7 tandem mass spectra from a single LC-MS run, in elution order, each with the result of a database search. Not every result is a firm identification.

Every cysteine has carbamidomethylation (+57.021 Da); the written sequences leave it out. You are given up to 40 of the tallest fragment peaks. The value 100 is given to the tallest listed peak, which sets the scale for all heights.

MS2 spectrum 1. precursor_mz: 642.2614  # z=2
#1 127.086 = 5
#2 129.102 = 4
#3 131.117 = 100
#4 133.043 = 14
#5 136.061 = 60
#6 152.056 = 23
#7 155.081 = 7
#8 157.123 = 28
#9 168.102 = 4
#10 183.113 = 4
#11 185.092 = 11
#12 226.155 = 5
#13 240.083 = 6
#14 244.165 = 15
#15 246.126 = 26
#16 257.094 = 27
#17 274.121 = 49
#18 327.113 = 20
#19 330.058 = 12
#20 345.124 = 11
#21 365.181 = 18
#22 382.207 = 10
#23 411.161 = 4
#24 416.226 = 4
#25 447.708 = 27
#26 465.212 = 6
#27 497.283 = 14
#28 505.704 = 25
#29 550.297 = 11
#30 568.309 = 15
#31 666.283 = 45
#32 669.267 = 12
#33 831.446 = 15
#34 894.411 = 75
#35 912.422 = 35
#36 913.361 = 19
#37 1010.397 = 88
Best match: LCPSCPASS[Phospho]PK, probability 95%
Error: -0.4 ppm | Intensity explained: 42% | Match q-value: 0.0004 | Stretches of unproven order: L1-C2, P3-C5, P6-S8, P10-K11
Fragment annotation:
#1 127.086 = 5 n/a
#2 129.102 = 4 y1-H2O
#3 131.117 = 100 n/a
#4 133.043 = 14 C(cam) immonium
#5 136.061 = 60 n/a
#6 152.056 = 23 n/a
#7 155.081 = 7 n/a
#8 157.123 = 28 n/a
#9 168.102 = 4 n/a
#10 183.113 = 4 n/a
#11 185.092 = 11 n/a
#12 226.155 = 5 y2-H2O
#13 240.083 = 6 n/a
#14 244.165 = 15 y2
#15 246.126 = 26 a2
#16 257.094 = 27 n/a
#17 274.121 = 49 b2
#18 327.113 = 20 int. CPS-H2O
#19 330.058 = 12 n/a
#20 345.124 = 11 int. CPS
#21 365.181 = 18 n/a
#22 382.207 = 10 n/a
#23 411.161 = 4 y3
#24 416.226 = 4 n/a
#25 447.708 = 27 n/a
#26 465.212 = 6 n/a
#27 497.283 = 14 n/a
#28 505.704 = 25 y9²⁺
#29 550.297 = 11 n/a
#30 568.309 = 15 y6-H3PO4
#31 666.283 = 45 y6
#32 669.267 = 12 n/a
#33 831.446 = 15 n/a
#34 894.411 = 75 n/a
#35 912.422 = 35 y9-H3PO4
#36 913.361 = 19 n/a
#37 1010.397 = 88 y9

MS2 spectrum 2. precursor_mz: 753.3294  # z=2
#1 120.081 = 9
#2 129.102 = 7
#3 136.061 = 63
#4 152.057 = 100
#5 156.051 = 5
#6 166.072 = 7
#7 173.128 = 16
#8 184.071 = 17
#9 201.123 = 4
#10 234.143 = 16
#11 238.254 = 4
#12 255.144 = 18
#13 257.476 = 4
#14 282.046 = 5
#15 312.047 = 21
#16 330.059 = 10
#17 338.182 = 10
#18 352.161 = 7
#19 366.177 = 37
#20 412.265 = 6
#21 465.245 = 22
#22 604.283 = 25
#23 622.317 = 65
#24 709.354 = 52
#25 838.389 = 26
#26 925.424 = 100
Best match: VTS[Phospho]GGVSESPSGFSK, probability 90%
Error: -0.3 ppm | Intensity explained: 50% | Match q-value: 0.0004 | Stretches of unproven order: V1-T2, S3-V6, P10-F13, S14-K15
Fragment annotation:
#1 120.081 = 9 F immonium
#2 129.102 = 7 y1-H2O
#3 136.061 = 63 n/a
#4 152.057 = 100 n/a
#5 156.051 = 5 n/a
#6 166.072 = 7 n/a
#7 173.128 = 16 a2
#8 184.071 = 17 n/a
#9 201.123 = 4 b2
#10 234.143 = 16 y2
#11 238.254 = 4 n/a
#12 255.144 = 18 n/a
#13 257.476 = 4 n/a
#14 282.046 = 5 int. S[Phospho]GG
#15 312.047 = 21 n/a
#16 330.059 = 10 n/a
#17 338.182 = 10 n/a
#18 352.161 = 7 n/a
#19 366.177 = 37 n/a
#20 412.265 = 6 n/a
#21 465.245 = 22 n/a
#22 604.283 = 25 y13-H3PO4²⁺
#23 622.317 = 65 y6
#24 709.354 = 52 y7
#25 838.389 = 26 y8
#26 925.424 = 100 y9

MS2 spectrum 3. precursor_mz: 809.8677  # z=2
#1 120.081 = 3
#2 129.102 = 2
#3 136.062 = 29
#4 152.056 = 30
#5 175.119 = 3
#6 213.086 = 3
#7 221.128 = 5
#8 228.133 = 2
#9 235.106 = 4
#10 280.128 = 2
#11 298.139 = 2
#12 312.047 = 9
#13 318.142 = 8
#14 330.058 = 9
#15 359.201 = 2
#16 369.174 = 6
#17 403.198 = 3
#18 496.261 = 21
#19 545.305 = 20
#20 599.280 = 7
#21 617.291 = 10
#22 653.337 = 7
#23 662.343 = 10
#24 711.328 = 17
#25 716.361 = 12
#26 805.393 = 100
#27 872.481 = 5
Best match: TFS[Phospho]LDAVPPDHSPR, probability 50% / T[Phospho]FSLDAVPPDHSPR, probability 40%
The fragments leave the site open.
Fragment annotation for the leading candidate:
#1 120.081 = 3 F immonium
#2 129.102 = 2 n/a
#3 136.062 = 29 n/a
#4 152.056 = 30 n/a
#5 175.119 = 3 y1
#6 213.086 = 3 int. PD
#7 221.128 = 5 a2
#8 228.133 = 2 n/a
#9 235.106 = 4 n/a
#10 280.128 = 2 n/a
#11 298.139 = 2 n/a
#12 312.047 = 9 n/a
#13 318.142 = 8 b3-H3PO4
#14 330.058 = 9 n/a
#15 359.201 = 2 y3
#16 369.174 = 6 n/a
#17 403.198 = 3 y7²⁺
#18 496.261 = 21 y4
#19 545.305 = 20 n/a
#20 599.280 = 7 n/a
#21 617.291 = 10 b6-H3PO4
#22 653.337 = 7 n/a
#23 662.343 = 10 n/a
#24 711.328 = 17 n/a
#25 716.361 = 12 b7-H3PO4
#26 805.393 = 100 y7
#27 872.481 = 5 n/a

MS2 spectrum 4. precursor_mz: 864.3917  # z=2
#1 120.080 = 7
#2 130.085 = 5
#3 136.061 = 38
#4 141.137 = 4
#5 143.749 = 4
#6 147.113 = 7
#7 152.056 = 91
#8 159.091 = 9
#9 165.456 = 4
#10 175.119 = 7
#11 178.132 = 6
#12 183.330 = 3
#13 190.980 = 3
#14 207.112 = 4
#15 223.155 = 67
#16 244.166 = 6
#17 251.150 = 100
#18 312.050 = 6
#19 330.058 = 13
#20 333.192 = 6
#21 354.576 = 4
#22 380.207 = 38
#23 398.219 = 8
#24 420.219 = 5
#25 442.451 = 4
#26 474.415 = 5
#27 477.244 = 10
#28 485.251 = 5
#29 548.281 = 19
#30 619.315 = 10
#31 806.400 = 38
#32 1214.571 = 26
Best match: HLFSS[Phospho]TENLAAGSWK, probability 55% / HLFSST[Phospho]ENLAAGSWK, probability 40%
The fragments leave the site open.
Fragment annotation for the leading candidate:
#1 120.080 = 7 F immonium
#2 130.085 = 5 y1-NH3
#3 136.061 = 38 n/a
#4 141.137 = 4 n/a
#5 143.749 = 4 n/a
#6 147.113 = 7 y1
#7 152.056 = 91 n/a
#8 159.091 = 9 W immonium
#9 165.456 = 4 n/a
#10 175.119 = 7 n/a
#11 178.132 = 6 n/a
#12 183.330 = 3 n/a
#13 190.980 = 3 n/a
#14 207.112 = 4 n/a
#15 223.155 = 67 a2
#16 244.166 = 6 n/a
#17 251.150 = 100 b2
#18 312.050 = 6 n/a
#19 330.058 = 13 n/a
#20 333.192 = 6 y2
#21 354.576 = 4 n/a
#22 380.207 = 38 b3-H2O
#23 398.219 = 8 b3
#24 420.219 = 5 y3
#25 442.451 = 4 n/a
#26 474.415 = 5 n/a
#27 477.244 = 10 y4
#28 485.251 = 5 b4
#29 548.281 = 19 y5
#30 619.315 = 10 y6
#31 806.400 = 38 n/a
#32 1214.571 = 26 n/a

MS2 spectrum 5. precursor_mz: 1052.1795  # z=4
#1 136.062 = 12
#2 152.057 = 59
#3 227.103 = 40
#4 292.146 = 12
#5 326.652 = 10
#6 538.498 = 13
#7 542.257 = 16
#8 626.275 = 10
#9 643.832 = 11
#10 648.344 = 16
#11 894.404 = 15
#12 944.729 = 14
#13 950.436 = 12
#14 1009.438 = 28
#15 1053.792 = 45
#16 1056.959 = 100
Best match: S[Phospho]QSASVESIPEVLEECTS[Phospho]PADHSDSASVHDMDYVNPR, probability 10% / SQS[Phospho]ASVESIPEVLEECTS[Phospho]PADHSDSASVHDMDYVNPR, probability 10% / SQSAS[Phospho]VESIPEVLEECTS[Phospho]PADHSDSASVHDMDYVNPR, probability 10% / SQSASVES[Phospho]IPEVLEECTS[Phospho]PADHSDSASVHDMDYVNPR, probability 5% / none of these, probability 65%
The fragments leave the site open.
Fragment annotation for the leading candidate:
#1 136.062 = 12 n/a
#2 152.057 = 59 n/a
#3 227.103 = 40 int. PE
#4 292.146 = 12 n/a
#5 326.652 = 10 n/a
#6 538.498 = 13 n/a
#7 542.257 = 16 b6-H3PO4
#8 626.275 = 10 n/a
#9 643.832 = 11 n/a
#10 648.344 = 16 y5
#11 894.404 = 15 y7
#12 944.729 = 14 n/a
#13 950.436 = 12 n/a
#14 1009.438 = 28 y8
#15 1053.792 = 45 n/a
#16 1056.959 = 100 y19²⁺

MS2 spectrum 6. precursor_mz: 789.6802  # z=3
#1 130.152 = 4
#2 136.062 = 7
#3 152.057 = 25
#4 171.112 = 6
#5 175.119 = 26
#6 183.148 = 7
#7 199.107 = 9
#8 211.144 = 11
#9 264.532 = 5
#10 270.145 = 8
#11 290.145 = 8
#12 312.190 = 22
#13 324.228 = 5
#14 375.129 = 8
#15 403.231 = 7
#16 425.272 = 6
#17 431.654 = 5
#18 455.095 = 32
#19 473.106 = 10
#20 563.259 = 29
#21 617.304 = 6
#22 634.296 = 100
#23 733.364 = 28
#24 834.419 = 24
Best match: TPLLSSLS[Phospho]ATS[Phospho]NNSTVACIDR, probability 10% / TPLLSS[Phospho]LSATS[Phospho]NNSTVACIDR, probability 10% / TPLLSS[Phospho]LS[Phospho]ATSNNSTVACIDR, probability 10% / TPLLSSLS[Phospho]ATSNNS[Phospho]TVACIDR, probability 5% / none of these, probability 65%
The fragments leave the site open.
Fragment annotation for the leading candidate:
#1 130.152 = 4 n/a
#2 136.062 = 7 n/a
#3 152.057 = 25 n/a
#4 171.112 = 6 a2
#5 175.119 = 26 y1
#6 183.148 = 7 int. PL-CO
#7 199.107 = 9 b2
#8 211.144 = 11 int. PL
#9 264.532 = 5 n/a
#10 270.145 = 8 n/a
#11 290.145 = 8 y2
#12 312.190 = 22 b3
#13 324.228 = 5 int. PLL
#14 375.129 = 8 n/a
#15 403.231 = 7 y3
#16 425.272 = 6 b4
#17 431.654 = 5 n/a
#18 455.095 = 32 n/a
#19 473.106 = 10 n/a
#20 563.259 = 29 y4
#21 617.304 = 6 n/a
#22 634.296 = 100 y5
#23 733.364 = 28 y6
#24 834.419 = 24 y7

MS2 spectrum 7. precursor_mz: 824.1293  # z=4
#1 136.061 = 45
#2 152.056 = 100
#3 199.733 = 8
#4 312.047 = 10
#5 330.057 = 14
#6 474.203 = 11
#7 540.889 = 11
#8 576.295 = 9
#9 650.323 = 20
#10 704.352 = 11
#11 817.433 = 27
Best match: HSVTAAT[Phospho]PPPS[Phospho]PTSGESGDLLSNLLQSPSSAK, probability 20% / HS[Phospho]VTAATPPPS[Phospho]PTSGESGDLLSNLLQSPSSAK, probability 5% / HSVTAAT[Phospho]PPPSPTSGESGDLLS[Phospho]NLLQSPSSAK, probability 5% / none of these, probability 70%
The fragments leave the site open.
Fragment annotation for the leading candidate:
#1 136.061 = 45 n/a
#2 152.056 = 100 n/a
#3 199.733 = 8 n/a
#4 312.047 = 10 n/a
#5 330.057 = 14 n/a
#6 474.203 = 11 n/a
#7 540.889 = 11 n/a
#8 576.295 = 9 y6
#9 650.323 = 20 b7-H3PO4
#10 704.352 = 11 y7
#11 817.433 = 27 y8

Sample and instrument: The sample was prepared from Homo sapiens. Recorded for this sample: material: cancer cell line. Protein cleavage by trypsin. Recorded on Q Exactive Plus.